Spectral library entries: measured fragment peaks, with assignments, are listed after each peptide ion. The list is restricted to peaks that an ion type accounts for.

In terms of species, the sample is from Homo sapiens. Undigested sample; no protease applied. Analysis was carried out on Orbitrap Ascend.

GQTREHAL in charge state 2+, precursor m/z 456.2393
110.071=7 <imm. H>
132.102=3 <y1>
169.061=4 <b2-NH3>
186.088=4 <b2>
203.139=8 <y2>
346.167=3 <b6-H2O 2+>
346.660=6 <b6-NH3 2+>
381.687=2 <b7-H2O 2+>
443.237=3 <b4>
524.258=3 <int. TREH>
544.285=3 <a5>
572.281=8 <b5>
681.345=91 <a6>
709.339=100 <b6>
726.391=18 <y6>
752.380=45 <a7>
763.350=11 <b7-NH3>
780.375=60 <b7>
911.466=84 <precursor>
Match probability: 99%